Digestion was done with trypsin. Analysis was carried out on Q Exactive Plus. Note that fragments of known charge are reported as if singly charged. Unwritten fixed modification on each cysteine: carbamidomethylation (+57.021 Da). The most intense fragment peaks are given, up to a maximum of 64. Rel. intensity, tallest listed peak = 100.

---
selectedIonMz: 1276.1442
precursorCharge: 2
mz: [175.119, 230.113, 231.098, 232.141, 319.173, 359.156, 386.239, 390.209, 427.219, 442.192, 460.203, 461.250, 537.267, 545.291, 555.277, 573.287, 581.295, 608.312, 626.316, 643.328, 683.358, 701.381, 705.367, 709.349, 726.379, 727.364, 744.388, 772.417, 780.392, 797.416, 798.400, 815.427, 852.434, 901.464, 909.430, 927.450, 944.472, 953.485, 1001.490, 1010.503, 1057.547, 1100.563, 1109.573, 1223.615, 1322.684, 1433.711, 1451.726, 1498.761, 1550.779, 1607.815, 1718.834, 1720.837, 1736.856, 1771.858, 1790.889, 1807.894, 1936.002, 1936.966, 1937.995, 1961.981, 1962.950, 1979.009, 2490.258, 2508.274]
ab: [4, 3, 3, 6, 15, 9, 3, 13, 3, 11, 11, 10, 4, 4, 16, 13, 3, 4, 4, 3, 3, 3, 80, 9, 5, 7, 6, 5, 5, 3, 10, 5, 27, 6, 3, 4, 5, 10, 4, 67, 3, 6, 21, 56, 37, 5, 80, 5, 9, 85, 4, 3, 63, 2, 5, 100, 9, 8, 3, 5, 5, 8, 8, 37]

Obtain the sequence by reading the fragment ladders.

With a charge of 2+, the precursor at m/z 1276.1442 amounts to 2550.274 Da as a neutral molecule.

y ladder, starting at 19.018 for water plus a proton, read from the C-terminus:
y1 175.119: +156.101 = R
y2 232.141: +57.022 = G
y3 319.173: +87.032 = S
y4 390.209: +71.036 = A
y5 461.250: +71.041 = A
y6 608.312: +147.062 = F
y7 705.367: +97.055 = P
y8 852.434: +147.067 = F
y9 953.485: +101.051 = T
y10 1010.503: +57.018 = G
y11 1109.573: +99.070 = V
y12 1223.615: +114.042 = N
y13 1322.684: +99.069 = V
y14 1451.726: +129.042 = E
y(n) 1607.815: +156.089 = possibly R, or G + V
y(n) 1736.856: +129.041 = E
y(n) 1807.894: +71.038 = A
y(n) 1979.009: +171.115 = K(+43.01)
Subtract the last y ion from the whole peptide (MH+): 572.27 = a gap, left open

We read the b series from the N-terminus, starting from a proton (1.007):
b2 231.098: +230.091 = possibly E + T, or M + V
b3 359.156: +128.058 = Q
b4 460.203: +101.047 = T
b5 573.287: +113.084 = L/I
b6 744.388: +171.101 = K(+43.01)
b7 815.427: +71.039 = A
b8 944.472: +129.045 = E
b9 1001.490: +57.018 = G
b10 1100.563: +99.073 = V

Together the steps give [230.091 Da]QTLK[Carbamyl]AEGVEVNVGTFPFAASGR, with each open stretch written as its mass. I and L are not distinguished.

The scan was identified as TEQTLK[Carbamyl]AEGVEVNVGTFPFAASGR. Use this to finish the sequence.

TE weighs 230.090, for the gap of 230.091.
Total: 2550.271 Da calculated, 2550.274 Da from the precursor.

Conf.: good
Assignments:
- 175.119: y1
- 230.113: int. QT
- 231.098: b2
- 232.141: y2
- 319.173: y3
- 359.156: b3
- 386.239: int. TLK[Carbamyl]
- 390.209: y4
- 442.192: b4-H2O
- 460.203: b4
- 461.250: y5
- 545.291: a5
- 555.277: b5-H2O
- 573.287: b5
- 608.312: y6
- 705.367: y7
- 727.364: b6-NH3
- 744.388: b6
- 797.416: b7-H2O
- 798.400: b7-NH3
- 815.427: b7
- 852.434: y8
- 927.450: b8-NH3
- 944.472: b8
- 953.485: y9
- 1001.490: b9
- 1010.503: y10
- 1100.563: b10
- 1109.573: y11
- 1223.615: y12
- 1322.684: y13
- 1433.711: y14-H2O
- 1451.726: y14
- 1607.815: y16
- 1718.834: y17-H2O
- 1736.856: y17
- 1807.894: y18
- 1961.981: y19-NH3
- 1979.009: y19